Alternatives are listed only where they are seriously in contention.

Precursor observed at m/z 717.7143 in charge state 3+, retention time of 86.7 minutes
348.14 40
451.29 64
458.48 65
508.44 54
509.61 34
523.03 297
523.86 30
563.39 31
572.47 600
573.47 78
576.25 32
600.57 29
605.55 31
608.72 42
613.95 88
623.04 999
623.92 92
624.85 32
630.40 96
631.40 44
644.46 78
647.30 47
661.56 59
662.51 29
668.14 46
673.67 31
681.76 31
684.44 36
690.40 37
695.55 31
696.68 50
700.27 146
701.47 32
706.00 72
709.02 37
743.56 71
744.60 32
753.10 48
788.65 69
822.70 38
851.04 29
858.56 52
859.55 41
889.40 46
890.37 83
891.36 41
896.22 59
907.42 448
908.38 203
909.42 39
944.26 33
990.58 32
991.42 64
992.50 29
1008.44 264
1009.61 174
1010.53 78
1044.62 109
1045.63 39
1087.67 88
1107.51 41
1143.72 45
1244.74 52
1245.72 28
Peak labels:
- 576.25: y5
- 647.30: y6 +A
- 907.42: y8 +PY
- 1008.44: y9 +T
- 1107.51: y10 +V
- 630.40: b3 +(tmtpro)-VLL
- 743.56: b4 +L
- 858.56: b5 +D
- 1044.62: b7 +GE
- 523.03: b7(2+)
- 1143.72: b8 +V
- 572.47: b8(2+)
- 1244.74: b9 +T
- 623.04: b9(2+)
- 889.40: y8-H2O
- 890.37: y8-NH3
- 991.42: y9-NH3
- 613.95: b9-H2O(2+)
- 631.40: b3 iso1
- 744.60: b4 iso1
- 891.36: y8-NH3 iso1
- 908.38: y8 iso1
- 992.50: y9-NH3 iso1
- 1009.61: y9 iso1
- 1045.63: b7 iso1
- 1245.72: b9 iso1
Plausible peptides:
#1 (tmtpro)-VLLLDGEVTPYANTNNN	99%
PTMs: a TMTpro tag on the N-terminus
Calculated monoisotopic mass: 2150.1180 Da
Intensity explained: 68%
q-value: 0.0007
Source protein: Plasma membrane calcium-transporting ATPase 4 (ATP2B4, P23634)
Location: 1202-1218
Peptide ends: one end was not made by the enzyme
Order not shown by the fragments: V1-L3, G6-E7, P10-Y11, N13-N17

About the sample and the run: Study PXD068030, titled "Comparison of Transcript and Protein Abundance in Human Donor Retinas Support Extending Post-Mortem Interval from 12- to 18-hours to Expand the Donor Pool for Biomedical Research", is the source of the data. This one is from Homo sapiens. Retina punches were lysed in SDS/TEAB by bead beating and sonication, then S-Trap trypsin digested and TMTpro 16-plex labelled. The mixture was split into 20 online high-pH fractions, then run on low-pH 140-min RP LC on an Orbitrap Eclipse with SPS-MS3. Conditions of this sample: material: retina (macular punch inferior to fovea); mixed in multiplex: post-mortem interval 12 h and 18 h, 7 donors; fraction: high pH fraction 23% acetonitrile. Enzyme used for proteolysis: trypsin. Tandem mass spectra were obtained on Orbitrap Eclipse by means of CID fragmentation. Fragments were measured at unit resolution, so match them within 0.5 m/z.